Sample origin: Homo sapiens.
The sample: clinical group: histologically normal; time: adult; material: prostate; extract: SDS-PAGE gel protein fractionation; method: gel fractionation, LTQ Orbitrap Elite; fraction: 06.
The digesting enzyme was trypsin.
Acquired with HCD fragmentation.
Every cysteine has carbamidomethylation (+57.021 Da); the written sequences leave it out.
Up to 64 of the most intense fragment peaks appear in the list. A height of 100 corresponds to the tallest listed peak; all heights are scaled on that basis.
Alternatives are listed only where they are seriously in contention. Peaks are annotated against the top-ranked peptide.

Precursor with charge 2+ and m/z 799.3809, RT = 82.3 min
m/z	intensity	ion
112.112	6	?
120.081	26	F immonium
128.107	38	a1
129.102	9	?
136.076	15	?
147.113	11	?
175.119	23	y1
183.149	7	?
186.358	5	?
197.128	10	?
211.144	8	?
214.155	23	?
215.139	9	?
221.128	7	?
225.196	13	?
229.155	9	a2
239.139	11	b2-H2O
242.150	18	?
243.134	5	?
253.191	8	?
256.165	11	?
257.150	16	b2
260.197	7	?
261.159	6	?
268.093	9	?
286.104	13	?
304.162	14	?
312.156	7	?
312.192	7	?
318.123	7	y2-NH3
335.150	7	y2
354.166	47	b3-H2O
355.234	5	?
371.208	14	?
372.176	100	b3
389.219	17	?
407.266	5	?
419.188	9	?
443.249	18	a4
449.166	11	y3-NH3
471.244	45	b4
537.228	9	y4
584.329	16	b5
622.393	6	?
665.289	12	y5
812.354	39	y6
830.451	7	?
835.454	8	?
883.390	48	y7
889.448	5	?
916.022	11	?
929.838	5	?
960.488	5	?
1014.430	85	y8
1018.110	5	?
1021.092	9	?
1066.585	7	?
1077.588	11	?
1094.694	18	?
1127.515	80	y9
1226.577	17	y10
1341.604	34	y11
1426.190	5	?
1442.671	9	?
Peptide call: (ac)-ITDVIMAFQAMCR
Assignment confidence: confident, 99%
Elemental formula: C68H112N18O20S3
Explained intensity: 64%
Cleavages seen: 10 of 12
Organism: Homo sapiens
Observed mass: 1596.747 Da
Order not fixed by the main ion series: I1-T2, A10-M11